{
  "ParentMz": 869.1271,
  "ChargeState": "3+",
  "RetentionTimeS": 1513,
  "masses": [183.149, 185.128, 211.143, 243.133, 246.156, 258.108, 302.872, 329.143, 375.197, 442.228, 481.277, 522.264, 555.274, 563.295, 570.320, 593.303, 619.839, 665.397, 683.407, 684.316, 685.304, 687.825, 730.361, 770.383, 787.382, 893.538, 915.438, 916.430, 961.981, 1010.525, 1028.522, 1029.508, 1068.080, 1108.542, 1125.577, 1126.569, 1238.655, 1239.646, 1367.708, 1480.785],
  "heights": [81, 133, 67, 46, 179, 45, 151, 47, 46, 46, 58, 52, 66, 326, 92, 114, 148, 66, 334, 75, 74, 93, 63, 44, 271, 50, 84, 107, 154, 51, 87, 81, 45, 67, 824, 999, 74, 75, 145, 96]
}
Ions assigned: 246.16 is y2 +AR; 375.20 is y3 +E; 522.26 is y4 +F; 593.30 is y5 +A; 730.36 is y6 +H; 787.38 is y7 +G; 915.44 is y8 +Q; 1028.52 is y9 +L; 1125.58 is y10 +P; 563.30 is y10²⁺; 961.98 is y17²⁺; 185.13 is b2 +IA; 442.23 is b5 +AGE; 570.32 is b6 +K; 683.41 is b7 +I; 893.54 is b9 +PL; 1238.66 is b12 +SQ(deam)E; 619.84 is b12²⁺; 1367.71 is b13 +E; 1480.79 is b14 +I; 1108.54 is y10-NH3; 665.40 is b7-H2O; 183.15 is internal IP-CO; 211.14 is internal IP; 243.13 is internal EI; 258.11 is internal AGE; 329.14 is internal AAGE; 685.30 is internal PLSQ(deam)EE
Candidate: IAAGEKIPLSQ(deam)EEIPLQGHAFEAR (prob. 0.90)
PTMs: deamidation on Q11
Precursor error: +1.8 ppm
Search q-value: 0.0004
Source protein: Methylcrotonoyl-CoA carboxylase subunit alpha, mitochondrial (Mccc1, Q99MR8)
Organism: Mus musculus
Neutral mass: 2604.359 Da
Order not shown by the fragments: I1-A2, A3-E5, P8-L9, S10-E12, A23-R24

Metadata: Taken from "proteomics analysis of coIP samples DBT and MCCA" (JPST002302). Sample organism: Mus musculus. The protease used was trypsin. Data were collected with HCD fragmentation on Q Exactive.